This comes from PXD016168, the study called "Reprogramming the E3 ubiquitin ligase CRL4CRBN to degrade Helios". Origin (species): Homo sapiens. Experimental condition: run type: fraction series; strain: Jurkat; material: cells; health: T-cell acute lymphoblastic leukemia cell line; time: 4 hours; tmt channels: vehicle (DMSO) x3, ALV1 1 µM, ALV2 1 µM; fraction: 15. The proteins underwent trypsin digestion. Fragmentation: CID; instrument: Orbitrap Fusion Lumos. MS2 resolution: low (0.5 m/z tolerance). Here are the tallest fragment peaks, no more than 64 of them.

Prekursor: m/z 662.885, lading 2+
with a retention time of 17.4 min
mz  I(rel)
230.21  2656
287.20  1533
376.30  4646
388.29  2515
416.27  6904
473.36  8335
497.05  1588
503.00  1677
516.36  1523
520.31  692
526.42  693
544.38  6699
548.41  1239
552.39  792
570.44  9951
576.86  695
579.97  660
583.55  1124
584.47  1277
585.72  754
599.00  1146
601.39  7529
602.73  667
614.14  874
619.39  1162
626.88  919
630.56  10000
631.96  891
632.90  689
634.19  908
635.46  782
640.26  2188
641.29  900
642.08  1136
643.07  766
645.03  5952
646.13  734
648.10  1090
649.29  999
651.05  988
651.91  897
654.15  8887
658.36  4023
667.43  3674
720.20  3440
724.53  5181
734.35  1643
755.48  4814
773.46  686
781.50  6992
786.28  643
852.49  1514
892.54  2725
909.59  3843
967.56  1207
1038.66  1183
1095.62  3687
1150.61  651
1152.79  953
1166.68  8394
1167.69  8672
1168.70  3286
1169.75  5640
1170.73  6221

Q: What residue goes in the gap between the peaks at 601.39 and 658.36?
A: Measured gap 56.97 versus residue mass 57.02: a match to glycine (G).

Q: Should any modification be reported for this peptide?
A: Yes, this peptide has a TMT 6/10/11-plex tag on the N-terminus and a TMT 6/10/11-plex tag on K9.

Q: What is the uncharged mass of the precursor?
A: Applying (m/z − 1.00728) × 2 yields 1323.755 Da.

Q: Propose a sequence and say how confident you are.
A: (tmt)-GEQGGPPPK(tmt) (very strong, 99%)

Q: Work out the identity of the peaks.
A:
| m/z | ion |
|---|---|
| 287.20 | b1 |
| 376.30 | y1 |
| 388.29 | a2 |
| 416.27 | b2 |
| 473.36 | y2 |
| 516.36 | a3 |
| 526.42 | b3-H2O |
| 544.38 | b3 |
| 552.39 | y3-H2O |
| 570.44 | y3 |
| 601.39 | b4 |
| 654.15 | precursor-H2O 2+ |
| 658.36 | b5 |
| 667.43 | y4 |
| 724.53 | y5 |
| 755.48 | b6 |
| 781.50 | y6 |
| 852.49 | b7 |
| 892.54 | y7-NH3 |
| 909.59 | y7 |
| 1038.66 | y8 |